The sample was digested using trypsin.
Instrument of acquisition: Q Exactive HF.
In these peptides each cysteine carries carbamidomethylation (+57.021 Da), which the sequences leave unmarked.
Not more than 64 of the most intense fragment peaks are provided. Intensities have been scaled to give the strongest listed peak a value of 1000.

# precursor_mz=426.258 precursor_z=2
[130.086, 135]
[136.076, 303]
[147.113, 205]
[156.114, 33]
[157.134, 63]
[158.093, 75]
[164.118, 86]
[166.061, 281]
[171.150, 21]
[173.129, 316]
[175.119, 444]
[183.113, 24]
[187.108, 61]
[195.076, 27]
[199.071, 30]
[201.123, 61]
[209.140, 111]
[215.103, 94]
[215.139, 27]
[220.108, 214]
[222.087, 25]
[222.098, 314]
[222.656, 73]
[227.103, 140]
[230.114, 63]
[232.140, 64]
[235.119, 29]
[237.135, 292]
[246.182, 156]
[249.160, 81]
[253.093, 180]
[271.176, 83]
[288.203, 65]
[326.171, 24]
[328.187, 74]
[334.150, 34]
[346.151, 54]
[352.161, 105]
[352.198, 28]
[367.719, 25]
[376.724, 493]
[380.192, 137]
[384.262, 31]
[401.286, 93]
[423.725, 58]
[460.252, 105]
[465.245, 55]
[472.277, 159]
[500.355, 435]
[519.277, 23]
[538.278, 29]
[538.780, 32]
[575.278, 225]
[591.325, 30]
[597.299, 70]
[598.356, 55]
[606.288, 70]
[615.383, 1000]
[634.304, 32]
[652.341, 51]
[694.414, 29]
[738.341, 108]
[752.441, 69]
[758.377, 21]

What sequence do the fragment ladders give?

The 2+ precursor at m/z 426.258 corresponds to a neutral mass of 850.501 Da.

y series read C-terminus first; origin at water plus a proton (19.018):
y1 175.119: +156.101 = R
y2 288.203: +113.084 = L/I
y3 401.286: +113.083 = L/I
y4 500.355: +99.069 = V
y5 615.383: +115.028 = D
y6 752.441: +137.058 = H
The last y ion falls 99.07 short of MH+, which corresponds to V

The b series goes from the N-terminus, and its starting value is a proton (1.007):
b2 237.135: +236.128 = a gap consistent with H + V
b3 352.161: +115.026 = D

It matches VHDVLIR, which is 850.502 Da by calculation. These steps cannot tell L from I.

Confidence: 99%
Annotation: 175.119 y1+ | 288.203 y2+ | 401.286 y3+ | 500.355 y4+ | 615.383 y5+ | 752.441 y6+ | 376.724 y6++ | 237.135 b2+ | 352.161 b3+ | 158.093 y1-NH3+ | 271.176 y2-NH3+ | 384.262 y3-NH3+ | 598.356 y5-NH3+ | 367.719 y6-H2O++ | 334.150 b3-H2O+ | 209.140 a2+ | 187.108 internal-DV-CO | 215.103 internal-DV | 253.093 internal-HD | 328.187 internal-DVL | 465.245 internal-HDVL